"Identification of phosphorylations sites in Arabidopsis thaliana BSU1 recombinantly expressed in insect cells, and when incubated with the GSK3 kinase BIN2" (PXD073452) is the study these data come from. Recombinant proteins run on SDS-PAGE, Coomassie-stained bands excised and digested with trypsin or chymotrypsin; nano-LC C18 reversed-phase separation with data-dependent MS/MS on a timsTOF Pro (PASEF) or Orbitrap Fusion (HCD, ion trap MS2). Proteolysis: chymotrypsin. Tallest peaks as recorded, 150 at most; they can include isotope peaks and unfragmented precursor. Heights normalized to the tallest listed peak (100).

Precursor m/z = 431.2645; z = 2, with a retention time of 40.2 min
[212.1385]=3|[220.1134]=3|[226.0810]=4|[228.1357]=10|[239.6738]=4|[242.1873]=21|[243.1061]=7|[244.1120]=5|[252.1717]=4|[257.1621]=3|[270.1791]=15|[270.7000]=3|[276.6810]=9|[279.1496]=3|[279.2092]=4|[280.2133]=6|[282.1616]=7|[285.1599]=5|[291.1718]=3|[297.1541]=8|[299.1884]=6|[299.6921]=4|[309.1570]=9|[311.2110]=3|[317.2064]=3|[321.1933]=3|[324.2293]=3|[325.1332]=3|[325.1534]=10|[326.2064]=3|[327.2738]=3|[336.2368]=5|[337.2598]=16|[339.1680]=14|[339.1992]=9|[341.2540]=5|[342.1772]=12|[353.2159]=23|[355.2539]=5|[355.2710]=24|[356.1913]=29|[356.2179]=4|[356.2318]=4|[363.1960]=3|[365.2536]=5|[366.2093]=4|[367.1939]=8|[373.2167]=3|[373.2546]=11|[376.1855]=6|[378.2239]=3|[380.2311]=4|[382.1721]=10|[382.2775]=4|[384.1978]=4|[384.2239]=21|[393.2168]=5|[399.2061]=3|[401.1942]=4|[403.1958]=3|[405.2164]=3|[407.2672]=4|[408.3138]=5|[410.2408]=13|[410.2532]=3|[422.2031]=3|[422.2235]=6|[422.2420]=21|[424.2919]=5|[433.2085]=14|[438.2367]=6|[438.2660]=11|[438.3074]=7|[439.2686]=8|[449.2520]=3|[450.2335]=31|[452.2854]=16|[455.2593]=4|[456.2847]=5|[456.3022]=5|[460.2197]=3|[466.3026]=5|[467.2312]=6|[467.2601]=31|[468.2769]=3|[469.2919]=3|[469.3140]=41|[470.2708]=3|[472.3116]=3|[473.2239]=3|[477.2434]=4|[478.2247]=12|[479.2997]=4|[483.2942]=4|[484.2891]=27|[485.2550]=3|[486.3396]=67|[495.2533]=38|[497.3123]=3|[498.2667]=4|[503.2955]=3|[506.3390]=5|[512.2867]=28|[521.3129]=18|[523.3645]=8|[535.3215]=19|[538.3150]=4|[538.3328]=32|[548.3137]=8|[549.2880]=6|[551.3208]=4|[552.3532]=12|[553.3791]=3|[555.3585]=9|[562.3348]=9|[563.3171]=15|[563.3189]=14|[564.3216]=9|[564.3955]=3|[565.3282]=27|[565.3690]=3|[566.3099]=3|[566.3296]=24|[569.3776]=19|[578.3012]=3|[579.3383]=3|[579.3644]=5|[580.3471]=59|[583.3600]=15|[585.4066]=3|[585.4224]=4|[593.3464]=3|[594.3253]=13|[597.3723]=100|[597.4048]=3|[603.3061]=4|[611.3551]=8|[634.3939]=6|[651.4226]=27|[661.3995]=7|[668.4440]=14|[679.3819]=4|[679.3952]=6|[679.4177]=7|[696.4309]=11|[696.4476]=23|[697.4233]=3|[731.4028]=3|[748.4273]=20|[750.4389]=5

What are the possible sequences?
{"LKINQVF": "99%"}

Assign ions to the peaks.
242.19 b2 | 299.19 b5(2+) | 299.69 b5(2+) iso1 | 327.27 a3 | 337.26 b3-18 | 342.18 int. NQV | 355.27 b3 | 356.19 int. INQ | 356.23 int. KIN | 366.21 y6-17(2+) | 376.19 y3-17 | 393.22 y3 | 452.29 b4-17 | 455.26 int. INQV | 469.31 b4 | 484.29 int. KINQ | 569.38 a5 | 579.36 b5-18 | 580.35 b5-17 | 597.37 b5 | 603.31 y5-17 | 668.44 a6 | 679.42 b6-17 | 696.45 b6 | 731.40 y6-17 | 748.43 y6